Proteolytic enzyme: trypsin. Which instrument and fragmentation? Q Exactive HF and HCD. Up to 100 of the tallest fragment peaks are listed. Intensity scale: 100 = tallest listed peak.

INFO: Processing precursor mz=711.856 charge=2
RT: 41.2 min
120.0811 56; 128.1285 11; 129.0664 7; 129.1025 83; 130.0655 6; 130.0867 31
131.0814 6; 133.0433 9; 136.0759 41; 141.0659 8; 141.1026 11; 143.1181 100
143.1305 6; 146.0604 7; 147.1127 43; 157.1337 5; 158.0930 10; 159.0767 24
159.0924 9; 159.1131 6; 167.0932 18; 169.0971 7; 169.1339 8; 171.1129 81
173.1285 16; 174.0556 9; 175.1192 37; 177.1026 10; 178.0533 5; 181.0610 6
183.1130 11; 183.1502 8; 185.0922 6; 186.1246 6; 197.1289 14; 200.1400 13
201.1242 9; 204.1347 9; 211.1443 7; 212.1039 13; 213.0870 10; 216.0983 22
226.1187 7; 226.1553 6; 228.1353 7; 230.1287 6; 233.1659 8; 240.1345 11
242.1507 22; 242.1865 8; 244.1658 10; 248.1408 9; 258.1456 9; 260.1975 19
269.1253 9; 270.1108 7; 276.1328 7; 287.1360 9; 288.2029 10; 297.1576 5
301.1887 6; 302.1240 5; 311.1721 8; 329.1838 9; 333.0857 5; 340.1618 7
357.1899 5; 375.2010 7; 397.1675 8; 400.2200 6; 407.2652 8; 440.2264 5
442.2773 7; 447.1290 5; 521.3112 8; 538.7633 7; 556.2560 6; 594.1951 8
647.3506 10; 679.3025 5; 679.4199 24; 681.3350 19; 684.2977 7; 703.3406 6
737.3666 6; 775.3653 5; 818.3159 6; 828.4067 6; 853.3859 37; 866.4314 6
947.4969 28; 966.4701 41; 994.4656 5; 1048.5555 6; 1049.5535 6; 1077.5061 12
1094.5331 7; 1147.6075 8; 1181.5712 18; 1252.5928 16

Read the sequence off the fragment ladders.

The uncharged mass of the precursor at m/z 711.856 (2+) is 1421.697 Da.

Reading the y ions from the C-terminus, with water plus a proton (19.018) as the start:
y1 147.1127: +128.0949 = K
y2 260.1975: +113.0848 = L/I
y3 407.2652: +147.0677 = F
y4 521.3112: +114.0460 = N
y5 681.3350: +160.0238 = C(+57.02)
y6 853.3859: +172.0509 = D(+57.02)
y7 966.4701: +113.0842 = L/I
y8 1094.5331: +128.0630 = Q
y9 1181.5712: +87.0381 = S
y10 1252.5928: +71.0216 = A
The last y ion falls 170.11 short of MH+, which corresponds to a gap that could be A + V, or G + L/I

Reading the b ions from the N-terminus, with a proton (1.007) as the start:
b2 171.1129: +170.1056 = a gap that could be A + V, or G + L/I
b3 242.1507: +71.0378 = A
b4 329.1838: +87.0331 = S

Combined: <170.1056>ASQLD[Carbamidomethyl]C[Carbamidomethyl]NFLK. These steps give only the mass of each gap. Read L as L or I.

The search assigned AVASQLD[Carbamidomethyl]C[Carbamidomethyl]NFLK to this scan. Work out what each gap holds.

170.1056: AV, 170.106 by calculation
Total: 1421.697 Da calculated, 1421.697 Da from the precursor.

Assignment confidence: 90%
Fragment matches: immonium F (120.0811) | y1-H2O (129.1025) | y1-NH3 (130.0867) | immonium C(cam) (133.0433) | a2 (143.1181) | y1 (147.1127) | b2 (171.1129) | int. VAS-H2O (240.1345) | b3 (242.1507) | y2-H2O (242.1865) | int. VAS (258.1456) | y2 (260.1975) | int. ASQ-H2O (269.1253) | int. ASQ (287.1360) | a4 (301.1887) | b4-H2O (311.1721) | b4 (329.1838) | int. NFL (375.2010) | int. ASQL (400.2200) | y3 (407.2652) | int. D[Carbamidomethyl]C[Carbamidomethyl]N (447.1290) | y4 (521.3112) | y8-H2O(2+) (538.7633) | int. D[Carbamidomethyl]C[Carbamidomethyl]NF (594.1951) | y5 (681.3350) | p-NH3(2+) (703.3406) | y6 (853.3859) | y7 (966.4701) | y8-NH3 (1077.5061) | y8 (1094.5331) | y9 (1181.5712) | y10 (1252.5928)